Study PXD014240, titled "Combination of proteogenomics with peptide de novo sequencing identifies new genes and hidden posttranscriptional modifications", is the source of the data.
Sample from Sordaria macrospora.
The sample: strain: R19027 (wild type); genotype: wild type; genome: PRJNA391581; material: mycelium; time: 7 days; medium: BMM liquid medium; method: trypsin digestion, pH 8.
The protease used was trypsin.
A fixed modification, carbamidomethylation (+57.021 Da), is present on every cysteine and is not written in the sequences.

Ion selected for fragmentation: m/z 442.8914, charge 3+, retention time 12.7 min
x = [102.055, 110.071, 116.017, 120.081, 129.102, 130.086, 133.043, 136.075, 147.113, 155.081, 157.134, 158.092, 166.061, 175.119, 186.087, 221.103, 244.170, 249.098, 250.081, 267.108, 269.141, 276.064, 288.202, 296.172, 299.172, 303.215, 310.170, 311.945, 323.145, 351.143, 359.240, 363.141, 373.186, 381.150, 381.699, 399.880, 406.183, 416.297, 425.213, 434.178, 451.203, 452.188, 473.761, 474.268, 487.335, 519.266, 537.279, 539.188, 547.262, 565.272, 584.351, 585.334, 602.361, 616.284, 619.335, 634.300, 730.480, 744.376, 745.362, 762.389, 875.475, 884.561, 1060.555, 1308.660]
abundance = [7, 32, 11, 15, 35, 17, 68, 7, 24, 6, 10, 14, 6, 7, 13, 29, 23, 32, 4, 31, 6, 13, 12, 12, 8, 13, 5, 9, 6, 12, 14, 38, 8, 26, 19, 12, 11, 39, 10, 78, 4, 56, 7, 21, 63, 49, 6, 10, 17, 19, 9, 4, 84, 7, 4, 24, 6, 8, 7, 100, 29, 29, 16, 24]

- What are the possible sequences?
  EHNAICDALRK, 99%

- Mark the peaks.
  762.39 y6+; 602.36 y5+; 434.18 b4-H2O+; 133.04 immonium C(cam); 487.34 y4+; 452.19 b4+; 416.30 y3+; 363.14 b3-H2O+; 129.10 y1-H2O+; 249.10 b2-H2O+; 110.07 immonium H; 267.11 b2+; 875.48 y7+; 381.15 b3+; 147.11 y1+; 244.17 y4++; 565.27 b5+; 381.70 y6++; 547.26 b5-H2O+; 130.09 y1-NH3+; 1060.56 y9+; 158.09 int NA-CO; 186.09 int NA; 276.06 int CD; 303.22 y2+; 584.35 y5-H2O+; 373.19 y6-NH3++; 299.17 int NAI; 744.38 y6-H2O+; 473.76 y8++; 102.06 a1+; 745.36 y6-NH3+; 537.28 a5+; 323.15 int HNA; 585.33 y5-NH3+

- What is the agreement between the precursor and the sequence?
  The error is +1.0 ppm, given a calculated m/z of 442.8909.

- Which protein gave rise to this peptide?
  Heme peroxidase (SMACR_08010, A0A8S8ZUB8), residues 307 to 317.

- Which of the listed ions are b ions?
  b2, b3, b4 and b5.